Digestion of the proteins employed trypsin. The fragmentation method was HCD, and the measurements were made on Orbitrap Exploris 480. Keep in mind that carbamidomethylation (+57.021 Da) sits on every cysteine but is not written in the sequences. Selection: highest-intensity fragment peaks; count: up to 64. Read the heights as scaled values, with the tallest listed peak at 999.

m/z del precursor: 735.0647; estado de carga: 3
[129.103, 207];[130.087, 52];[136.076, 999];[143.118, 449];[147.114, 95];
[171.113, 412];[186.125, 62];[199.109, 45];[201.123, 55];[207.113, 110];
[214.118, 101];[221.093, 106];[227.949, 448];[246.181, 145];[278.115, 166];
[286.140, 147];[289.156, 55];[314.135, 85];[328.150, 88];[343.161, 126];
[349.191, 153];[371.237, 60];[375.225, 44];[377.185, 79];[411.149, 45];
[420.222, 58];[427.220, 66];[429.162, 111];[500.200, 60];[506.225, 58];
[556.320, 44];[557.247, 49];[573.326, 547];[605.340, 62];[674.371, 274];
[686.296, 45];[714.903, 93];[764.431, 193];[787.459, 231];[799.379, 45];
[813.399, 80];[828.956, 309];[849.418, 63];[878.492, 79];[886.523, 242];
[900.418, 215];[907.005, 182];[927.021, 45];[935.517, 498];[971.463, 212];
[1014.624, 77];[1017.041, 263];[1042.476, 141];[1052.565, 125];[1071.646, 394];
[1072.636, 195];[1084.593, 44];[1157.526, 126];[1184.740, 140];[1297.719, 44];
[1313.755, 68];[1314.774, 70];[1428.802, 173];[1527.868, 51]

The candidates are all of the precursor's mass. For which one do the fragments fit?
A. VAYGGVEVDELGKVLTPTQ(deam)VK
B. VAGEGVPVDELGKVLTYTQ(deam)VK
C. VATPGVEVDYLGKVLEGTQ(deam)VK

Option A, VAYGGVEVDELGKVLTPTQ(deam)VK.

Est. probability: 99%
Assigned peaks:
y1: 147.114
y2: 246.181
y3: 375.225
y5: 573.326
y6: 674.371
y7: 787.459
y8: 886.523
y9: 1014.624
y10: 1071.646
y11: 1184.740
y12: 1313.755
y13: 1428.802
y13^2: 714.903
y14: 1527.868
y14^2: 764.431
y15^2: 828.956
y16^2: 878.492
y17^2: 907.005
y18^2: 935.517
y19^2: 1017.041
y20^2: 1052.565
b2: 171.113
y1-18: 129.103
y1-17: 130.087
a2: 143.118
internal-GK: 186.125
internal-TP: 199.109
internal-GGV: 214.118
internal-YG: 221.093
internal-YGG: 278.115
internal-GVE: 286.140
internal-PTQ(deam): 328.150
internal-GGVE: 343.161
internal-YGGV: 377.185
internal-PTQ(deam)V: 427.220
imm. Y: 136.076